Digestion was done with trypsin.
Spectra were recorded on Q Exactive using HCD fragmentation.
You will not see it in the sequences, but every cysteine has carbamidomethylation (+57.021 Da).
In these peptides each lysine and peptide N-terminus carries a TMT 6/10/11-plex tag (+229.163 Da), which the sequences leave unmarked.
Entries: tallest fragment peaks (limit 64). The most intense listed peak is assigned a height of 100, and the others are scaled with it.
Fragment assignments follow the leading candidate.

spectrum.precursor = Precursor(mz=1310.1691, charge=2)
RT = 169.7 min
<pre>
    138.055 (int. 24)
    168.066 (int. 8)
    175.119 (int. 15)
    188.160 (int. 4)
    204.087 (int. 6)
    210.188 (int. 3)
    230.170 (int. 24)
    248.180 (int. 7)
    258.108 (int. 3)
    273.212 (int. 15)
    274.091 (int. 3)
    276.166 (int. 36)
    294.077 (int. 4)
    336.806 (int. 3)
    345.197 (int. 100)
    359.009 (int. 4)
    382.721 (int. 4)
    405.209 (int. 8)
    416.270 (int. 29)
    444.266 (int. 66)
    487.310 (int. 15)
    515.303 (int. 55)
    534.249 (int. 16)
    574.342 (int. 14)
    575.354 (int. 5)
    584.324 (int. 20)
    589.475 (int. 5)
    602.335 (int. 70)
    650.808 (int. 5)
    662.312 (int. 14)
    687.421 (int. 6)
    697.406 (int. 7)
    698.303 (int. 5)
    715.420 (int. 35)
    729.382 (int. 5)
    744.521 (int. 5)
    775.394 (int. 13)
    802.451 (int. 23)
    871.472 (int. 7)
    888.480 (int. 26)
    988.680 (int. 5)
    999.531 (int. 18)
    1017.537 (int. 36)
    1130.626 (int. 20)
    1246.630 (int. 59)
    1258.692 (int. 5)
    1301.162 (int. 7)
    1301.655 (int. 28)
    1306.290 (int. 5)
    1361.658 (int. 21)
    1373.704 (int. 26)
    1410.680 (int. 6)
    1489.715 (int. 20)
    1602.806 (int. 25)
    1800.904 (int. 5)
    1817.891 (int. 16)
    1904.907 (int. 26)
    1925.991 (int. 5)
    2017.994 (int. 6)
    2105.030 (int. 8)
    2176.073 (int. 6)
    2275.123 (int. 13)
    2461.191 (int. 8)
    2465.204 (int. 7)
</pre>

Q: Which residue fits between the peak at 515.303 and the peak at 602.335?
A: The gap comes to 87.032. The residue that fits is serine (S), residue mass 87.032.

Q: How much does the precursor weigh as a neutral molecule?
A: From (m/z − 1.00728) × 2 we get 2618.324 Da.

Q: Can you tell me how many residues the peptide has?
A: Length: 21 residues.

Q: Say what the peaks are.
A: y1 175.119, y2 276.166, y3 405.209, y4 534.249, y5 662.312, y6 775.394, y7 888.480, y10 1246.630, y11 1361.658, y12 1489.715, y15 1817.891, y16 1904.907, y17 2017.994, y18 2105.030, y19 2176.073, y20 2275.123, b1 345.197, b2 444.266, b3 515.303, b4 602.335, b5 715.420, b6 802.451, b8 1017.537, b9 1130.626, b10 1258.692, b11 1373.704, b13 1602.806, b4-H2O 584.324, b5-H2O 697.406, b7-H2O 871.472, b8-H2O 999.531, a2 416.270, a3 487.310, a4 574.342, a5 687.421, p-H2O++ 1301.162, p-NH3++ 1301.655, int QE 258.108, whole tag 230.170

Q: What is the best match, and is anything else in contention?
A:
* DVASLSSQLQDTQELLQEETR | 99%

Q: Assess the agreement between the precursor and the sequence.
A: Computed m/z 1310.1692, giving -0.1 ppm error.